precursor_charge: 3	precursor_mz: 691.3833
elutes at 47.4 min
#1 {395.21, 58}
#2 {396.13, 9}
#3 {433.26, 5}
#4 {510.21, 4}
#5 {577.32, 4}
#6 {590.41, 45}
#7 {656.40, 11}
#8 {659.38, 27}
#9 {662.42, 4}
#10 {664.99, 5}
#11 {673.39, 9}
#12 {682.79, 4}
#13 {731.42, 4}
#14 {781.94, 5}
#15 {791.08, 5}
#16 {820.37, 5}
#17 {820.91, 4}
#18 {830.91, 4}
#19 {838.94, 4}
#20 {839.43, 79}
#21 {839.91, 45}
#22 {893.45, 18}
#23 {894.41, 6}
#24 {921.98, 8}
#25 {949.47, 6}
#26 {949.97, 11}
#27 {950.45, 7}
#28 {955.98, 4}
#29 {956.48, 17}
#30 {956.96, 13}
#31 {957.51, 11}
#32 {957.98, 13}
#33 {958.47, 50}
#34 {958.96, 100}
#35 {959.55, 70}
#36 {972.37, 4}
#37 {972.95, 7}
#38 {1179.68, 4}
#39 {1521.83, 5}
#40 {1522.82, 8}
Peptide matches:
#1 (tmtpro)-QSGIGK(tmtpro)PGQTDGYR: secure
Monoisotopic mass: 2071.1307 Da | Mass error: -1.3 ppm | Backbone bonds with an ion: 7 of 13 | Taxon: Streptomyces formicae | Neutral mass: 2071.128 Da
Peak identities: 395.21 [y3+] | 396.13 [y3+ isotope] | 433.26 [b1+] | 510.21 [y4+] | 577.32 [b3+] | 590.41 [b6++] | 659.38 [b8-NH3++] | 662.42 [a4+] | 673.39 [b4-NH3+] | 682.79 [y10-H2O++] | 731.42 [b9++] | 781.94 [b10++] | 820.37 [y13++] | 839.43 [b11++] | 893.45 [y8+] | 894.41 [y8+ isotope] | 949.97 [b13++] | 1179.68 [b6+]

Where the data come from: The biological material was derived from Streptomyces formicae. Experimental condition: material: whole-cell biomass; medium: SFM agar; time: 5 days growth. The proteins had been digested by trypsin. Instrument = Orbitrap Eclipse; fragmentation = CID. Fragment masses are of low resolution, good to about 0.5 m/z.